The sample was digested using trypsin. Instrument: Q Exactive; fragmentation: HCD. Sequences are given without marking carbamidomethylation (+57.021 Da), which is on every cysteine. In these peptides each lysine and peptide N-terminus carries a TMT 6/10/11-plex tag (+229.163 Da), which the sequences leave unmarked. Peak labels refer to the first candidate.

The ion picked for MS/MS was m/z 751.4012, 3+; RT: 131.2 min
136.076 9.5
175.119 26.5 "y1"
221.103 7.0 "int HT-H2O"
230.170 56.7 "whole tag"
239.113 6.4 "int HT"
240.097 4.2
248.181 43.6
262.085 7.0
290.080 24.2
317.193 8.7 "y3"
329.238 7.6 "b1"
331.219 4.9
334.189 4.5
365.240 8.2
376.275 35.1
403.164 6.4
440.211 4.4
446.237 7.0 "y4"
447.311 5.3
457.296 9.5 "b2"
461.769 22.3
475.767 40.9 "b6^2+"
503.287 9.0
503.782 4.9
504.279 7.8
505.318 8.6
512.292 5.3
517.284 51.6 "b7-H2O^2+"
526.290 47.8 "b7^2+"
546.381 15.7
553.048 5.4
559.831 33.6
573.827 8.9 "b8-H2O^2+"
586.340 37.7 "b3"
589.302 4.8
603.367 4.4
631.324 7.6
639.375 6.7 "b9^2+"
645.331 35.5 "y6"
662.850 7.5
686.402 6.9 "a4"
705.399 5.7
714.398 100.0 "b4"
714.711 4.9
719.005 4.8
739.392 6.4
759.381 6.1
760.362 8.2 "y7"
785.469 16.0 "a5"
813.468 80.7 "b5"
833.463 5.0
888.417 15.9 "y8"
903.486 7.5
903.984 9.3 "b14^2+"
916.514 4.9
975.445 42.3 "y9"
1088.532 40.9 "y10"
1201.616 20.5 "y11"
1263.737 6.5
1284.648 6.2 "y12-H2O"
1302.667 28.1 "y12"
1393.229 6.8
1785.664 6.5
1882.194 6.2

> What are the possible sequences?
1. VQEQVHTLLSQDQAQ[Deamidated]AAR 95%

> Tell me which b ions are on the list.
b1, b2, b3, b4, b5, b6, b7, b9 and b14.

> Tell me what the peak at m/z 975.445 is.
You are looking at y9 at m/z 975.445, which corresponds to the last 9 residues (SQDQAQAAR), charge 1+.

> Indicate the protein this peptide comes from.
Cytoskeleton-associated protein 4 (CKAP4, Q07065), residues 506 to 523.

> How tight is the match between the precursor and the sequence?
m/z (calc) = 751.3993; error = +2.6 ppm.